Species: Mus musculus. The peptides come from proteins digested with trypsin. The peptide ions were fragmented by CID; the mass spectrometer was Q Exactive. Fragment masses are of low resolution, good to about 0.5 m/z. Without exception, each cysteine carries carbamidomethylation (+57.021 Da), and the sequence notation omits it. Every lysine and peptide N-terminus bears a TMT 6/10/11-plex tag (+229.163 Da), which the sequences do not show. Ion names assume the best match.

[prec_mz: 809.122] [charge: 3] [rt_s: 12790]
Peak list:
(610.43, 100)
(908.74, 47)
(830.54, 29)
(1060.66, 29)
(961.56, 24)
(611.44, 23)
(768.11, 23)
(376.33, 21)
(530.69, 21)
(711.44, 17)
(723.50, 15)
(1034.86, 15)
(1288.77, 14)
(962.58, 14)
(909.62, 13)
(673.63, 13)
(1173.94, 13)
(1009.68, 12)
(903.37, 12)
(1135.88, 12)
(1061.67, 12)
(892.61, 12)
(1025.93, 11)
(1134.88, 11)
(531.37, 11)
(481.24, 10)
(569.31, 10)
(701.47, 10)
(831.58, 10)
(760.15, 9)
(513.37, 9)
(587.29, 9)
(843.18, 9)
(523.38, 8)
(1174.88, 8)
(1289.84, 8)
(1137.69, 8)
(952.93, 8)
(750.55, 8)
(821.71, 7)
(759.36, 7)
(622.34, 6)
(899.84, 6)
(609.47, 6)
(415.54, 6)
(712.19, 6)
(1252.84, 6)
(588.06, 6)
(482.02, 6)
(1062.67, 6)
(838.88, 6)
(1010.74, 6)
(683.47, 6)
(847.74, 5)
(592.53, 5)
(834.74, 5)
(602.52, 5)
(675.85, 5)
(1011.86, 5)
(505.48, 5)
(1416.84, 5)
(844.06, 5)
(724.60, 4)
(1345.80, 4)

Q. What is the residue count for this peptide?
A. Residues: 19.

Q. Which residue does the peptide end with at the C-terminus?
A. The residue is lysine (K).

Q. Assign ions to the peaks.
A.
- y(1) +K, 376.33
- y(2) +H, 513.37
- y(3) +P, 610.43
- y(4) +L, 723.50
- y(7) +TGQ, 1009.68
- y(7) 2+, 505.48
- y(9) +GA, 1137.69
- y(9) 2+, 569.31
- y(10) +D, 1252.84
- b(4), 602.52
- b(5) +V, 701.47
- b(6) +E, 830.54
- b(7) +M, 961.56
- b(8) +V, 1060.66
- b(9) 2+ +I, 587.29
- b(10) +D, 1288.77
- b(11) +G, 1345.80
- b(11) 2+, 673.63
- b(12) +A, 1416.84
- b(18) 2+, 1025.93
- y(3)-H2O, 592.53
- b(13)-H2O 2+, 750.55
- b(15)-H2O 2+, 843.18
- b(16) 2+ or y(6), 908.74
- y(3) isotope, 611.44
- y(4) isotope, 724.60
- b(6) isotope, 831.58
- b(7) isotope, 962.58
- y(7) isotope, 1010.74
- b(8) isotope, 1061.67
- b(10) isotope, 1289.84

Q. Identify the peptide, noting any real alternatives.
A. SIATVEMVIDGATGQLPHK [high]

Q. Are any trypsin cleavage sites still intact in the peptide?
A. It has none.